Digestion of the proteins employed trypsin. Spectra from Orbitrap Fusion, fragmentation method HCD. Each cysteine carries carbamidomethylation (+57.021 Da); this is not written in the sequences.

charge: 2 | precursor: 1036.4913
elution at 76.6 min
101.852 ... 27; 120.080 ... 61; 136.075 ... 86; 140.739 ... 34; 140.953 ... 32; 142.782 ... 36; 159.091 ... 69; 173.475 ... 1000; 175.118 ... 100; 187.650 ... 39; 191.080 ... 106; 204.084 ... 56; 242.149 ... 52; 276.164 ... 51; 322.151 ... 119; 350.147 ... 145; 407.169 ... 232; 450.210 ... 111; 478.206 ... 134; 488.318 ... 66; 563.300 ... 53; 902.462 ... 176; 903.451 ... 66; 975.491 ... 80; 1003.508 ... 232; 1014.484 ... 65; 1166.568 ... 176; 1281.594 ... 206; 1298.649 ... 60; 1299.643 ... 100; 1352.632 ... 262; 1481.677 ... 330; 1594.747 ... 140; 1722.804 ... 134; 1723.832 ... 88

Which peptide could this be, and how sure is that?
YWGAIEADYTGNGGEVLTR (0.99)

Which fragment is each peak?
175.118 = y1; 276.164 = y2; 488.318 = y4; 902.462 = y9; 1003.508 = y10; 1166.568 = y11; 1281.594 = y12; 1352.632 = y13; 1481.677 = y14; 1594.747 = y15; 1722.804 = y17; 350.147 = b2; 407.169 = b3; 478.206 = b4; 322.151 = a2; 450.210 = a4; 242.149 = int(GAI); 136.075 = Y immonium; 159.091 = W immonium